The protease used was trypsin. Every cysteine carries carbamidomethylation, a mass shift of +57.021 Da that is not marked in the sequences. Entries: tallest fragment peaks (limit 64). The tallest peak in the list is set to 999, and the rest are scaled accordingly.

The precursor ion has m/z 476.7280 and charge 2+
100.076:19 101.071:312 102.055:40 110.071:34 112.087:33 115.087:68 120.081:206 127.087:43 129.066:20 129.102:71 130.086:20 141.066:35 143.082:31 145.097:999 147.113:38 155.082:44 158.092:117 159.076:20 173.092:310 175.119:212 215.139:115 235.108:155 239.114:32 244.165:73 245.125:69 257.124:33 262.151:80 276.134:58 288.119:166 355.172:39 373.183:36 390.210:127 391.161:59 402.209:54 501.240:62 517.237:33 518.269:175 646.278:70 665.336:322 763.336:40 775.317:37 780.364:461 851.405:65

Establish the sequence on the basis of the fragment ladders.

From precursor m/z 476.7280 and charge 2+, the neutral mass comes to 951.441 Da.

We read the y series from the C-terminus, starting from water plus a proton (19.018):
y1 175.119: +156.101 = R
y2 262.151: +87.032 = S
y3 390.210: +128.059 = Q
y4 518.269: +128.059 = Q
y5 665.336: +147.067 = F
y6 780.364: +115.028 = D
y7 851.405: +71.041 = A
Interval from the last y ion to the full peptide (MH+): 101.04 = T

The b ions, taken from the N-terminus, build up from a proton (1.007):
b2 173.092: +172.085 = maybe A + T; order not shown
b3 288.119: +115.027 = D

Result: TADFQQSR, 951.441 Da (calculated).

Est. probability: 99%
Fragment assignments:
y1	175.119
y2	262.151
y3	390.210
y4	518.269
y5	665.336
y6	780.364
y7	851.405
b2	173.092
b3	288.119
y1-NH3	158.092
y2-NH3	245.125
y3-NH3	373.183
y4-NH3	501.240
y6-NH3	763.336
b2-H2O	155.082
a2	145.097
internal QQ	257.124
internal FQ	276.134
internal DFQ	391.161
Q immonium	101.071
R-NH3 immonium	112.087
F immonium	120.081